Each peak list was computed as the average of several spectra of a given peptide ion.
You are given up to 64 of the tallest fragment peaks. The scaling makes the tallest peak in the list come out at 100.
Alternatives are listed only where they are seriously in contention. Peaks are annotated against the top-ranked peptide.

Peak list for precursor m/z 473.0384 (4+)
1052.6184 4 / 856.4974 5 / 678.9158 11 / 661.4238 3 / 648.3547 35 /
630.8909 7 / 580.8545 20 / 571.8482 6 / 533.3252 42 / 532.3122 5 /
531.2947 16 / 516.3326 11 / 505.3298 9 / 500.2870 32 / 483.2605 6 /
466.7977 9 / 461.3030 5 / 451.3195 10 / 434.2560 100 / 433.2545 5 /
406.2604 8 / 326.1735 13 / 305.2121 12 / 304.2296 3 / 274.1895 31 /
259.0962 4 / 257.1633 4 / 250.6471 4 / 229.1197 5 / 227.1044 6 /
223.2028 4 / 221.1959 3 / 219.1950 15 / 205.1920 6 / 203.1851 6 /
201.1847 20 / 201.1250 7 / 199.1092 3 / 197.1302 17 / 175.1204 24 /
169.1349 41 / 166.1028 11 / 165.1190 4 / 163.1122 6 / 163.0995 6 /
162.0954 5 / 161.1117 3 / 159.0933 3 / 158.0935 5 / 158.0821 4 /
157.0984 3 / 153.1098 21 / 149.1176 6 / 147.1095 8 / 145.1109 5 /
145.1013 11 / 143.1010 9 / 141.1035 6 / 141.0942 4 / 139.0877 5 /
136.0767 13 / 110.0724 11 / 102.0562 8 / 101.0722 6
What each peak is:
m/z 175.1204: y1 +R
m/z 274.1895: y2 +V
m/z 500.2870: y4 +PE
m/z 250.6471: y4(2+)
m/z 466.7977: y5(2+) +K[iTRAQ8plex]
m/z 516.3326: y6(2+) +V
m/z 580.8545: y7(2+) +E
m/z 678.9158: y9(2+) +PV
m/z 434.2560: b1 +[iTRAQ8plex]-E
m/z 533.3252: b2 +V
m/z 158.0935: y1-17
m/z 257.1633: y2-17
m/z 483.2605: y4-17
m/z 571.8482: y7-18(2+)
m/z 406.2604: a1
m/z 505.3298: a2
m/z 169.1349: internal VP-28
m/z 197.1302: internal VP
m/z 199.1092: internal PE-28
m/z 201.1250: internal VE-28
m/z 227.1044: internal PE
m/z 229.1197: internal VE
m/z 326.1735: internal PVE
m/z 661.4238: internal EVK[iTRAQ8plex]
m/z 102.0562: imm. E
m/z 305.2121: whole tag
Likeliest peptide: [iTRAQ8plex]-EVPVEVK[iTRAQ8plex]PEVR (confidence 99%)
Mods: an iTRAQ 8-plex tag on the N-terminus and an iTRAQ 8-plex tag on K7
Formula: C71[13C]14H145N21[15N]2O24
Share of listed intensity explained: 59%
Protein: Autonomous glycyl radical cofactor (grcA, P68066)
Protein positions: 56-66
Order not shown by the fragments: P3-V4, P8-E9

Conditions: The sample comes from Escherichia coli. The spectra were recorded with HCD fragmentation.